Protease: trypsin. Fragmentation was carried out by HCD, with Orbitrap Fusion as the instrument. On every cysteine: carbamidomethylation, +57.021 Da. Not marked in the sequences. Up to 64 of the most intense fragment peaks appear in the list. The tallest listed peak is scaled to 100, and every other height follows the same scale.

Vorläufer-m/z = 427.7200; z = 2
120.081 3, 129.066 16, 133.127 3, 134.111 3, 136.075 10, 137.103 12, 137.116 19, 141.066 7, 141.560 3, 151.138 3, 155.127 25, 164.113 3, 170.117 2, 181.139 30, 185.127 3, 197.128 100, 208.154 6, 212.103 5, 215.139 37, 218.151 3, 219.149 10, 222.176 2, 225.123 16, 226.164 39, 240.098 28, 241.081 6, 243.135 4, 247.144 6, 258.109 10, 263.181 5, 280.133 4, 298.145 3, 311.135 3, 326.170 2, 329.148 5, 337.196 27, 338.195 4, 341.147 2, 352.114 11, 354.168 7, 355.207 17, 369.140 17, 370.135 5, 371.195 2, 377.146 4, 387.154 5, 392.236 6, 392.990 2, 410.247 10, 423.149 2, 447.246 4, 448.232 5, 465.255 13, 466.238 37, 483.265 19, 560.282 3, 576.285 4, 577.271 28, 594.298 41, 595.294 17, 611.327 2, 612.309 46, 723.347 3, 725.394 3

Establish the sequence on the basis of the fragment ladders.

In neutral form, the 2+ precursor at m/z 427.7200 has a mass of 853.425 Da.

Start at 19.018 (water plus a proton) and follow the y series from the C-terminus:
y1 155.127: +136.109 = K(+8.01)
y2 226.164: +71.037 = A
y3 355.207: +129.043 = E
y4 483.265: +128.058 = Q
y5 612.309: +129.044 = E
y6 725.394: +113.085 = L/I
Gap from the last y ion to MH+: 129.04 = E

The peptide assignment is ELEQEAK(+8), for which the calculated mass is 853.427 Da. The steps do not tell L from I, so the letters chosen there are not shown by the ladders.

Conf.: confident
Marked peaks: y1 = 155.127, y2 = 226.164, y3 = 355.207, y4 = 483.265, y5 = 612.309, y6 = 725.394, b2 = 243.135, y1-H2O = 137.116, y2-H2O = 208.154, y3-H2O = 337.196, y4-H2O = 465.255, y4-NH3 = 466.238, y5-H2O = 594.298, y5-NH3²⁺ = 298.145, b2-H2O = 225.123, b3-H2O = 354.168, a2 = 215.139, EQ-H2O internal = 240.098, EQ internal = 258.109, QEA-H2O internal = 311.135, QEA internal = 329.148, EQE-H2O internal = 369.140, LEQ internal = 371.195, EQE internal = 387.154